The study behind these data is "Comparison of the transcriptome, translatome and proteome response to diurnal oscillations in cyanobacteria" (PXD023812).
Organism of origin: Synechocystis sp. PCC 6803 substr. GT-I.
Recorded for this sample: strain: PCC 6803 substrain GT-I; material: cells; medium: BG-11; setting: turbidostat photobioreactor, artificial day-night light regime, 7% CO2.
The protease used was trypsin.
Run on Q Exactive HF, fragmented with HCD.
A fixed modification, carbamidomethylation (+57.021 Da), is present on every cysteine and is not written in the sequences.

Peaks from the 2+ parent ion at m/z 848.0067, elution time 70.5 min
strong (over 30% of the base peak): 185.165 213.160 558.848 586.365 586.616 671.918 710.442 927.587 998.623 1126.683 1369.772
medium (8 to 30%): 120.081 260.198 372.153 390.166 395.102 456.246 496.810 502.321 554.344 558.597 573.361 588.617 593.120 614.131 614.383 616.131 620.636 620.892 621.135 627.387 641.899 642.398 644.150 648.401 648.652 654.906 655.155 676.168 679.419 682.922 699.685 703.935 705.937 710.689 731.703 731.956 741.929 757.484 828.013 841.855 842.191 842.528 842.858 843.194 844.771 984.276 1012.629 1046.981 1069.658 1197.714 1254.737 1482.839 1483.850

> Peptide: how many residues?
Peptide length = 18 residues.

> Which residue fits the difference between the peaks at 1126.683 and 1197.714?
The two peaks differ by 71.031; this matches alanine (A), residue mass 71.037.

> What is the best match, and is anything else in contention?
IVIN(deam)GAGAAGLAIAELLK
Probability: 0.99

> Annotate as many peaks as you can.
a2 at 185.165, b2 at 213.160, y2 at 260.198, y4 at 502.321, y5 at 573.361, y16^2 at 741.929, y7 at 757.484, y9 at 927.587, y10 at 998.623, y11 at 1069.658, y12 at 1126.683, y13 at 1197.714, y14 at 1254.737, y15 at 1369.772, y16 at 1482.839, y16 iso1 at 1483.850